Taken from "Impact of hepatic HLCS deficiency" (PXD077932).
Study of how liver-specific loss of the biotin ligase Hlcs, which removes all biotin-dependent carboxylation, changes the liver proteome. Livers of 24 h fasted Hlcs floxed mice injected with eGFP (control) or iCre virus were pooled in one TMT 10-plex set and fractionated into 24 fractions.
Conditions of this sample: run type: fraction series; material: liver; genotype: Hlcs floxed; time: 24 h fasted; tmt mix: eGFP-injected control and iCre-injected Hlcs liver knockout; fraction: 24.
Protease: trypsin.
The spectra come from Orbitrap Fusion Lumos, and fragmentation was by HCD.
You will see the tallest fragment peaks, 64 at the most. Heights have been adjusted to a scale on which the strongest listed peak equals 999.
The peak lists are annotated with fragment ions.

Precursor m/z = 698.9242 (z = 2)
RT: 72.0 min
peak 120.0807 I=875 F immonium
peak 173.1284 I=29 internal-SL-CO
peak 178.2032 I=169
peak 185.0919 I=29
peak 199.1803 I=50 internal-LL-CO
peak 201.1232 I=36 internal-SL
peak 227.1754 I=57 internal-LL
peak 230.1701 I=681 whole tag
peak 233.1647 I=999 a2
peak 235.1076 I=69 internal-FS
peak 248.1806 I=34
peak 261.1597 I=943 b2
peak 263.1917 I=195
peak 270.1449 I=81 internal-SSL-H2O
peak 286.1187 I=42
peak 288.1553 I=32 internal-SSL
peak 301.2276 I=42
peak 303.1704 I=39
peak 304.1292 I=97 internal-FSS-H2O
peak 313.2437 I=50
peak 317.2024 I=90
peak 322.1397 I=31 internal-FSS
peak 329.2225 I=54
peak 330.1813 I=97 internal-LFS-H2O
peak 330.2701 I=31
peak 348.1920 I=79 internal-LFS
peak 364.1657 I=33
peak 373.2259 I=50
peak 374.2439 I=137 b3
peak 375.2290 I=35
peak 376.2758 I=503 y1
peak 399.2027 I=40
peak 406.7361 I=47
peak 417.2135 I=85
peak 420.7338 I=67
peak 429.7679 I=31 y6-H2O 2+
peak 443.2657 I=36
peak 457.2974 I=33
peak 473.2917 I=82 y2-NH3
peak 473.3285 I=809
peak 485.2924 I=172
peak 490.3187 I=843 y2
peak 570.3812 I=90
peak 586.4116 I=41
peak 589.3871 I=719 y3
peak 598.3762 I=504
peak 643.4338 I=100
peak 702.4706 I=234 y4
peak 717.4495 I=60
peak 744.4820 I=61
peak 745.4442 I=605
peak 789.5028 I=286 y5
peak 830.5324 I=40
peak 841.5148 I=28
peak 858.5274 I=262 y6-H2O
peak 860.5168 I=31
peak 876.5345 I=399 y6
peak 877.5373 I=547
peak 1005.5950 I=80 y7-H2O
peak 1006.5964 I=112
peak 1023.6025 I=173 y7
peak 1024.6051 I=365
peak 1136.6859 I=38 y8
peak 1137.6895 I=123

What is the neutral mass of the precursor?
Neutral mass: 1395.834 Da; formula: (m/z − 1.00728) × 2.

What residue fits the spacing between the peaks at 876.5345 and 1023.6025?
The step is 147.0680; phenylalanine (F) has residue mass 147.0684 and matches it.

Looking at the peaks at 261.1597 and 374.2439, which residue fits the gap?
Here the gap is 113.0842, a match for leucine or isoleucine (L/I) with its residue mass of 113.0841.

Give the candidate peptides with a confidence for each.
FLLFSSLVNK[TMT6plex] [99%]

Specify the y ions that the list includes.
y1, y2, y3, y4, y5, y6, y7 and y8.